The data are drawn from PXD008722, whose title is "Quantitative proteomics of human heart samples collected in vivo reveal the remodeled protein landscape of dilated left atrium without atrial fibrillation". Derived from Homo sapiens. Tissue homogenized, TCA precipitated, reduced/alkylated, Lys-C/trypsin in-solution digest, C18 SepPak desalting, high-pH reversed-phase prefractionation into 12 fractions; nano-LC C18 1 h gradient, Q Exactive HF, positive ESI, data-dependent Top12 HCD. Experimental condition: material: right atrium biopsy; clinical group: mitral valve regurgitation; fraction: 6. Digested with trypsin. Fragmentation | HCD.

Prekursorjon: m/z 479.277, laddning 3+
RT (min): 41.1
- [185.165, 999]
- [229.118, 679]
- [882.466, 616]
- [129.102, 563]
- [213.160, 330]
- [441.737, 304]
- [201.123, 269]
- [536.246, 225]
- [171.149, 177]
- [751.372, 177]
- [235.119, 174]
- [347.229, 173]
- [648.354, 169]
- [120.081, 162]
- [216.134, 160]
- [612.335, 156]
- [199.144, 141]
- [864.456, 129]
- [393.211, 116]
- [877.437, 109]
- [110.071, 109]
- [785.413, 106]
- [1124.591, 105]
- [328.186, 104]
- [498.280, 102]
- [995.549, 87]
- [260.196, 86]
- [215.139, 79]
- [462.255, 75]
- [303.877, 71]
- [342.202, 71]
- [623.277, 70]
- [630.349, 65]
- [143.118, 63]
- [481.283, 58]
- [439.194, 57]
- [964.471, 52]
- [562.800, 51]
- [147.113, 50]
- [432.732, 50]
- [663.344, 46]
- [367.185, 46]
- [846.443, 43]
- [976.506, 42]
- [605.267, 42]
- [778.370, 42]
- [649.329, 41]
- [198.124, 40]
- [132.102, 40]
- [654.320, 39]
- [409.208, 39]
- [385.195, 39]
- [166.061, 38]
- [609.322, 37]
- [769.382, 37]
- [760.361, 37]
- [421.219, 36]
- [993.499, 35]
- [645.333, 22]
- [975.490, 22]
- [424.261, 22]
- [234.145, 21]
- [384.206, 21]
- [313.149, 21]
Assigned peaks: 132.102 -> y1; 260.196 -> y2; 347.229 -> y3; 462.255 -> y4; 648.354 -> y6; 785.413 -> y7; 393.211 -> y7++; 882.466 -> y8; 441.737 -> y8++; 995.549 -> y9; 498.280 -> y9++; 1124.591 -> y10; 562.800 -> y10++; 612.335 -> y11++; 213.160 -> b2; 630.349 -> y6-H2O; 384.206 -> y7-H2O++; 864.456 -> y8-H2O; 432.732 -> y8-H2O++; 185.165 -> a2; 171.149 -> VV-CO internal; 198.124 -> SK-H2O internal; 199.144 -> VV internal; 201.123 -> VE-CO internal; 216.134 -> SK internal; 229.118 -> VE internal; 235.119 -> PH internal; 328.186 -> VVE internal; 342.202 -> VEL internal; 421.219 -> PHSV internal; 439.194 -> HSVN[Deamidated] internal; 536.246 -> PHSVN[Deamidated] internal; 623.277 -> PHSVN[Deamidated]S internal; 110.071 -> imm. H
Matches:
  IVVELPHSVN[Deamidated]SKL [near certain]
Share of listed intensity explained: 74% | Bonds covered: 10 of 12 | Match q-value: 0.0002 | Protein match: Prostaglandin reductase 3 (PTGR3, Q8N4Q0) | Species: Homo sapiens | Neutral mass: 1434.809 Da | Order not fixed by the main ion series: I1-V2, S8-V9